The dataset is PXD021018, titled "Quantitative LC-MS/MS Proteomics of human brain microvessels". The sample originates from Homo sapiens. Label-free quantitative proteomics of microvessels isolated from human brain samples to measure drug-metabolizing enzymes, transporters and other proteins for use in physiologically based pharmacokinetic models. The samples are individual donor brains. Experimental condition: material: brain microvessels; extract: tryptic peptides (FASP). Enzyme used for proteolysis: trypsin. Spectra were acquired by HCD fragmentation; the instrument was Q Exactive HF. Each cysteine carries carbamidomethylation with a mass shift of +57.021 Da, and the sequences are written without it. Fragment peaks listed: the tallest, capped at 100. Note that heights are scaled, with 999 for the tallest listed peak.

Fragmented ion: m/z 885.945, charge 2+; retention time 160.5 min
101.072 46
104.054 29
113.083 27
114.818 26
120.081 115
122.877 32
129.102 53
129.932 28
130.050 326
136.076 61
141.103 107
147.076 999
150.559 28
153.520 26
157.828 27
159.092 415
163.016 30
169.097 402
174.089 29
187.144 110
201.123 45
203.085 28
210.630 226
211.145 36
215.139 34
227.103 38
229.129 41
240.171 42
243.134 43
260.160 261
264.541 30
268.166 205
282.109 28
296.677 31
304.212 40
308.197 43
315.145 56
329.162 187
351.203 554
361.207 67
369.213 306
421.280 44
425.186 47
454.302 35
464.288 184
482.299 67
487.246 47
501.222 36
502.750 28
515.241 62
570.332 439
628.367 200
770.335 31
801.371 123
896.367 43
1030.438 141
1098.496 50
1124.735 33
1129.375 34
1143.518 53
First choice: AAWWQSENGIPAVTIQ
Assignment confidence: fairly high
Alternatives: none found
PTMs: none
Elemental formula: C81H119N21O24
Calculated mass: 1769.8737 Da
Share of listed intensity explained: 50%
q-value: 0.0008
Source protein: Laminin subunit beta-2 (LAMB2, P55268)
Protein positions: 121-136
Organism: Homo sapiens
Neutral mass: 1769.875 Da
Specificity: one end was not made by the enzyme
Order taken from the database: A1-W3, Q5-G9, P11-V13
Annotated peaks: immonium Q (101.072), y1-NH3 (130.050), y1 (147.076), immonium W (159.092), y2-NH3 (243.134), y2 (260.160), internal GIP (268.166), b3 (329.162), y3 (361.207), internal PAVT (369.213), internal PAVTI (482.299), a4 (487.246), internal WWQ (501.222), b4 (515.241), y6 (628.367), b9 (1030.438), b10 (1143.518)